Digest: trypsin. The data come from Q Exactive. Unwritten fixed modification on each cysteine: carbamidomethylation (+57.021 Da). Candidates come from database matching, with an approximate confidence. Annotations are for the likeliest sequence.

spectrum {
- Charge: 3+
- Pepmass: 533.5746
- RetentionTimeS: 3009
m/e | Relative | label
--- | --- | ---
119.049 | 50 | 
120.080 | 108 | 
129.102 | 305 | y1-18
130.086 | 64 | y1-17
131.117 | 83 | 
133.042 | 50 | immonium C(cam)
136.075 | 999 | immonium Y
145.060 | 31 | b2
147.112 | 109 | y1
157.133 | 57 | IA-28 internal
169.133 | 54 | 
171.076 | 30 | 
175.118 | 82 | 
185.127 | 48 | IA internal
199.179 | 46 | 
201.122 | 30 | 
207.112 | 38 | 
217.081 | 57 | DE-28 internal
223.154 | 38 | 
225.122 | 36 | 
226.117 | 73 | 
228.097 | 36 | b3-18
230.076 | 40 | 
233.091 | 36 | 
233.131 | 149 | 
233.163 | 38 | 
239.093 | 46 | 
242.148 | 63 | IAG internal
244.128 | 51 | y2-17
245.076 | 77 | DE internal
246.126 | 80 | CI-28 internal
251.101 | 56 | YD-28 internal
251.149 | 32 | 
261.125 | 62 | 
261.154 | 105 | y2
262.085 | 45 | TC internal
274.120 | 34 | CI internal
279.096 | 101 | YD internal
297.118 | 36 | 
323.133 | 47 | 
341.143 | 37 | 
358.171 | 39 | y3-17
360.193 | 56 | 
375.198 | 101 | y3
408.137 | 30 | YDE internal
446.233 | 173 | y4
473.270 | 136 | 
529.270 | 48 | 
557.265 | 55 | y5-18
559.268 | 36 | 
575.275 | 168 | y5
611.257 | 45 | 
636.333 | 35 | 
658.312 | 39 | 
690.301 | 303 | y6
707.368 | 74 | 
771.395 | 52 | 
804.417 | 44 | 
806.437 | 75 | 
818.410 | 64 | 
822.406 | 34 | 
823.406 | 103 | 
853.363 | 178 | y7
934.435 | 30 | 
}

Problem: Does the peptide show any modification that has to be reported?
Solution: No, there is none to report.

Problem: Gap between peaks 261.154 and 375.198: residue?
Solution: The gap comes to 114.044. The residue that fits is asparagine (N), residue mass 114.043.

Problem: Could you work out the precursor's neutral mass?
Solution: From (m/z − 1.00728) × 3 we get 1597.702 Da.

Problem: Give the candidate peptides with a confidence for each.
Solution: GSTCIAGVYDEANNK, 0.99

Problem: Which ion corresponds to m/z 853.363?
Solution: Ion y7 is the peak at m/z 853.363: the last 7 residues (YDEANNK), charge 1+.

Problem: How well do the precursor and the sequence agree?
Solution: Theory gives m/z 533.5754; the error is then -1.4 ppm.